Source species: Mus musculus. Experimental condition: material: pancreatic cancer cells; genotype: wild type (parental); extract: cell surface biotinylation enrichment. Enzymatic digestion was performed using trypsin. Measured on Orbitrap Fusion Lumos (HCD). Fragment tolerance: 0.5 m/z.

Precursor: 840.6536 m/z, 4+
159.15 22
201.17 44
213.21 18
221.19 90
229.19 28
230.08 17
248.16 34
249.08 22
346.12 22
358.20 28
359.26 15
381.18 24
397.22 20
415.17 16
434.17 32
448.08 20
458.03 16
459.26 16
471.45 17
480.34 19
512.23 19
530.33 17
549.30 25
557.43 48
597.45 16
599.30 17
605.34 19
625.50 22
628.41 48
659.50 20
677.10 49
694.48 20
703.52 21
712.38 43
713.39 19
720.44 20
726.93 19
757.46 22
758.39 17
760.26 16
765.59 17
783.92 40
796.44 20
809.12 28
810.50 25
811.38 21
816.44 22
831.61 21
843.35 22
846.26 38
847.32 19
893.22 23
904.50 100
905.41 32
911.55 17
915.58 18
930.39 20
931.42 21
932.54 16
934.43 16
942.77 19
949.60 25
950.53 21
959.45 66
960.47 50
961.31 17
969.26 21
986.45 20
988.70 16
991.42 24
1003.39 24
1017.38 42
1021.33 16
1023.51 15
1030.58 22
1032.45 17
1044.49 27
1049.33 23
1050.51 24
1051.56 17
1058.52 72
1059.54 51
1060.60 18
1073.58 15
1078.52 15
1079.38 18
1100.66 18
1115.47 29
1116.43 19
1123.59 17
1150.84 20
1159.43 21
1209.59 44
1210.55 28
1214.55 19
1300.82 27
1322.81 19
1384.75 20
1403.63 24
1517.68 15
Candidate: TFPNHYSIVTGLYEESHGIVANSMYDSVTK (prob. 99%)
Modifications: none
Calculated mass: 3358.5816 Da
Bond coverage: 16 of 29
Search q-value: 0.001
Protein match: Bis(5'-adenosyl)-triphosphatase enpp4 (Enpp4, Q8BTJ4)
Protein positions: 73-102
Taxon: Mus musculus
Explained peaks: 221.19 (a2), 712.38 (y6), 1017.38 (b18^2), 248.16 (y2), 434.17 (y4), 1115.47 (y10), 1044.49 (y9), 1300.82 (y24^2), 549.30 (y5), 843.35 (y7), 346.12 (b3), 930.39 (y8), 1384.75 (y13), 1116.43 (y10 13C), 1214.55 (y11), 713.39 (y6 13C), 1100.66 (y20^2), 530.33 (b9^2), 988.70 (b17^2), 760.26 (b6), 934.43 (y17^2), 1073.58 (b19^2)